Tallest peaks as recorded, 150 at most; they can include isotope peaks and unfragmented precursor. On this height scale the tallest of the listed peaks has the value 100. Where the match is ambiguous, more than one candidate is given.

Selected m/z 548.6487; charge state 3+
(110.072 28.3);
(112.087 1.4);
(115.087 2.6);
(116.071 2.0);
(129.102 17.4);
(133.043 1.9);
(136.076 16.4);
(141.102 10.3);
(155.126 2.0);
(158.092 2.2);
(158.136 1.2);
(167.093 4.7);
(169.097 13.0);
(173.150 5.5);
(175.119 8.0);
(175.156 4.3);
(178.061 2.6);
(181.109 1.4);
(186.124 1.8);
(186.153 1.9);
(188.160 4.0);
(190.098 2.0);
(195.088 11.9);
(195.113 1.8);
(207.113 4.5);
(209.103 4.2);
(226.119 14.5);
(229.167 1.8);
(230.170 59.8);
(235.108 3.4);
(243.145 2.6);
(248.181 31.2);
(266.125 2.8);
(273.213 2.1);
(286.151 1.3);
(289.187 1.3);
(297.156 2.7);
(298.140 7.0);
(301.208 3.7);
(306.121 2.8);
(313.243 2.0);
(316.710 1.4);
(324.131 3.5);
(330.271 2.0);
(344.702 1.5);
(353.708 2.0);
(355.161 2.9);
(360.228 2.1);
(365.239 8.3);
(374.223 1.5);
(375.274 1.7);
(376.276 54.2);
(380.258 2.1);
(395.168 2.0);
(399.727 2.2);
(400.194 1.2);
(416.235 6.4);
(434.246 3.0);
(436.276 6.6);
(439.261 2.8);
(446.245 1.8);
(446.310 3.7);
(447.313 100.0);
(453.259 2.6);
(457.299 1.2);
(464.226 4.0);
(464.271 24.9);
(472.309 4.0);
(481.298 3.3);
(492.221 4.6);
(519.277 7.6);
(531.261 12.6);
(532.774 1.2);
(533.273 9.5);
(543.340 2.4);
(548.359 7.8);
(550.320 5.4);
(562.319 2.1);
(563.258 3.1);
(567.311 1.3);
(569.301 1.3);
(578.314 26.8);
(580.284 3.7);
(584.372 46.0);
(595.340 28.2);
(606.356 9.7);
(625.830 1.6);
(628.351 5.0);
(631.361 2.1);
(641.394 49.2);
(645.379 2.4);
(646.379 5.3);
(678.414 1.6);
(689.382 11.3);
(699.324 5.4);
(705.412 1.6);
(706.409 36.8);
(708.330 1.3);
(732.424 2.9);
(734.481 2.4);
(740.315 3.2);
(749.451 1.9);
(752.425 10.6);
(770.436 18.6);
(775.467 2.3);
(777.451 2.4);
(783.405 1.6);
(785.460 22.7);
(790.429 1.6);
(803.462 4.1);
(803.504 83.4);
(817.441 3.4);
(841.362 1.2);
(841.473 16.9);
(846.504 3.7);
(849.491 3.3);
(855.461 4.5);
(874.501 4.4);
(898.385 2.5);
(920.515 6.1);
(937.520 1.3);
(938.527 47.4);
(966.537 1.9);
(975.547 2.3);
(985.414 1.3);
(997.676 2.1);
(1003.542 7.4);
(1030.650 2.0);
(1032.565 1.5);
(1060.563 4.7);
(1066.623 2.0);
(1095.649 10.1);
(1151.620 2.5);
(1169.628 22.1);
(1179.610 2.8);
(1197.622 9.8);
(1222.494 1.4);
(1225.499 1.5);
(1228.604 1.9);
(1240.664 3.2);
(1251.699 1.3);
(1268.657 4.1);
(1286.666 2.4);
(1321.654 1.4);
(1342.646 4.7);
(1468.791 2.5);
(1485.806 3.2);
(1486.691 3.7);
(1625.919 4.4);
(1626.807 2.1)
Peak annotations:
ion	m/z
y1+ +K[TMT6plex]	376.276
y2+ +A	447.313
y3+ +H	584.372
y4+ +G	641.394
y5+ +E	770.436
y6+ +A	841.473
y7+ +P	938.527
y9++ +NK[TMT6plex]	705.412
b2+ +YA	235.108
b4+ +NK[TMT6plex]	706.409
b4++	353.708
b5+ +P	803.462
b6+ +A	874.501
b7+ +E	1003.542
b8+ +G	1060.563
b9+ +H	1197.622
b10+ +A	1268.657
y5-H2O+	752.425
y7-H2O+	920.515
y10-NH3++	732.424
b4-NH3+	689.382
b4-H2O++	344.702
b9-H2O+	1179.610
b10-H2O++	625.830
a2+	207.113
a4+	678.414
a5+	775.467
a6+	846.504
a7+	975.547
a8+	1032.565
a9+	1169.628
a10+	1240.664
int(PA-CO)	141.102
int(GH-CO)	167.093
int(PA)	169.097
int(HA-CO)	181.109
int(GH)	195.088
int(HA)	209.103
int(GHA)	266.125
int(PAE)	298.140
int(EGH-H2O)	306.121
int(EGH)	324.131
int(PAEG)	355.161
int(AEGH)	395.168
int(NK[TMT6plex])	472.309
int(PAEGH)	492.221
int(PAEGHA)	563.258
immonium H	110.072
immonium Y	136.076
tag ion	230.170
Candidate: YANK[TMT6plex]PAEGHAK[TMT6plex]
Reliability: very strong
Could also be: none found
Elemental formula: C68[13C]8H120N18[15N]2O20 | Error: +2.8 ppm | Intensity explained: 56% | Cleavages seen: 8 of 10 | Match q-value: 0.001 | Protein's organism: Staphylococcus aureus | Observed mass: 1642.924 Da

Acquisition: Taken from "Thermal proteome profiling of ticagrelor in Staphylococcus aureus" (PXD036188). The sample derives from Staphylococcus aureus. The proteins were cleaved with trypsin. Mass spectrometer used: Q Exactive.